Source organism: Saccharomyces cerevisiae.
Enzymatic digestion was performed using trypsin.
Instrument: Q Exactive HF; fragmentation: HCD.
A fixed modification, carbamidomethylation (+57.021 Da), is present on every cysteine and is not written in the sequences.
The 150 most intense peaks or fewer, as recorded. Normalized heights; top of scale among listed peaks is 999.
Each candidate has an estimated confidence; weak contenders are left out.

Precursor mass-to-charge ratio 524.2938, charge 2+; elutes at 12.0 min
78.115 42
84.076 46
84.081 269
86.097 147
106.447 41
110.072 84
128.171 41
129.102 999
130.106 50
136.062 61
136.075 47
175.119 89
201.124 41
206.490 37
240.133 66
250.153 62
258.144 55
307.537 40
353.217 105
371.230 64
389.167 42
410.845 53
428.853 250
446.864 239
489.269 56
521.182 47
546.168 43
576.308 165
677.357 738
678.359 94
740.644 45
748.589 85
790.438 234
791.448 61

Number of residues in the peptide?
The peptide is 9 residues long.

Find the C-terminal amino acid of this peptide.
That is arginine (R).

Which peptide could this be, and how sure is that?
(+42.01)-SKITSSQVR
ID confidence: 99%

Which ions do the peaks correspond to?
677.36 (y6), 84.08 (immonium K-NH3), 790.44 (y7), 576.31 (y5), 86.10 (immonium L/I), 353.22 (b3-H2O), 678.36 (y6 M+1), 175.12 (y1), 240.13 (b2-H2O), 371.23 (b3), 791.45 (y7 M+1), 489.27 (y4), 258.14 (b2)

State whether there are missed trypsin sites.
1, on the C-terminal side of K2.